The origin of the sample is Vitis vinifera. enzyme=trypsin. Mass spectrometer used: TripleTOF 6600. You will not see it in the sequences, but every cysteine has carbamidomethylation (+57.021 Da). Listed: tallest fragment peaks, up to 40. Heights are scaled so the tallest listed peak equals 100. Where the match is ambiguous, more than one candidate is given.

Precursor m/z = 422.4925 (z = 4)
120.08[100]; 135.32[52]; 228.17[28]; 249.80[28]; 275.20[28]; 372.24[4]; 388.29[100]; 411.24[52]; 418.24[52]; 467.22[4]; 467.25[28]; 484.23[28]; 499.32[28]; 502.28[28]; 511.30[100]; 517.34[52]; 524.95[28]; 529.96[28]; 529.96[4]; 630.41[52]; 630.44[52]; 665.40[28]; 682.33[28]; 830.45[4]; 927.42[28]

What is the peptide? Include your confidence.
VKYFQDYLIELKK
Confidence: confident

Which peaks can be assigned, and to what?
{"Imm-F": 120.08, "b2": 228.17, "y2": 275.20, "y6++": 372.24, "y3": 388.29, "parent-NH3++++": 418.24, "y4-H2O": 499.32, "y8-H2O++": 502.28, "y8++": 511.30, "y4": 517.34, "y12+++": 529.96, "y5": 630.41, "b7-NH3": 927.42}

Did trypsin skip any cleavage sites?
Count: 2. Location: after K2 and K12.

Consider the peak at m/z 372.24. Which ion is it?
m/z: 372.24 | Ion: y6++ | Description: the last 6 residues (LIELKK), charge 2+

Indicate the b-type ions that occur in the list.
b2.